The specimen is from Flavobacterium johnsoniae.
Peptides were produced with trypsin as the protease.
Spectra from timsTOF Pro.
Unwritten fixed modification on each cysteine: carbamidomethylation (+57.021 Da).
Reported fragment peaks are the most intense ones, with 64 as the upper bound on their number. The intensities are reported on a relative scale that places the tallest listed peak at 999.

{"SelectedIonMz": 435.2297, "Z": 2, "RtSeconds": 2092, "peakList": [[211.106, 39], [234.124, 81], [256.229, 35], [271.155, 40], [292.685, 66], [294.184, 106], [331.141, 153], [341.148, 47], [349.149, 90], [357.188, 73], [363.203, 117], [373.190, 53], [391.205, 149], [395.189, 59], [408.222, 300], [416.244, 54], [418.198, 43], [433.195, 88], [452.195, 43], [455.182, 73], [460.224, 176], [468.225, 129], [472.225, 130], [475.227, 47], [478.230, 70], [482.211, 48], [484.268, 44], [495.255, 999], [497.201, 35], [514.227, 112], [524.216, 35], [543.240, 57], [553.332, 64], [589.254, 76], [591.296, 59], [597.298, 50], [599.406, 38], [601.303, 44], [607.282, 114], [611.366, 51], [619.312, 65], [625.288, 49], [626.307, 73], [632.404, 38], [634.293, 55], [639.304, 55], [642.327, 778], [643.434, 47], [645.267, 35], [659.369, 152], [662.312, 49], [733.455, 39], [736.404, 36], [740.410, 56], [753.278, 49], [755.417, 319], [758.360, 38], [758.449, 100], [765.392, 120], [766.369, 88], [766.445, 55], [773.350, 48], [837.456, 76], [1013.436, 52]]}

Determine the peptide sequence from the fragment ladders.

The 2+ precursor at m/z 435.2297 corresponds to a neutral mass of 868.445 Da.

y ions in order from the C-terminus, measured from water plus a proton (19.018):
y2 294.184: +275.166 = possibly F + K (order not shown)
y3 408.222: +114.038 = N
y4 495.255: +87.033 = S
y5 642.327: +147.072 = F
y6 755.417: +113.090 = L/I
Last y -> MH+ (whole peptide): 114.04 = N

Combined: NLFSN<gap 275.166>. These steps give only the mass of each gap. Read L as L or I.

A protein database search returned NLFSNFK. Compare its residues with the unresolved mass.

275.166 = FK (calculated 275.163)
Whole peptide: calculated 868.444 Da, measured 868.445.

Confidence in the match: 0.99
Ions assigned:
- b2-NH3, 211.106
- y2, 294.184
- FSN-H2O internal, 331.141
- FSN internal, 349.149
- b3-H2O, 357.188
- y3-NH3, 391.205
- y3, 408.222
- y4-NH3, 478.230
- y4, 495.255
- y5-NH3, 625.288
- y5, 642.327
- y6, 755.417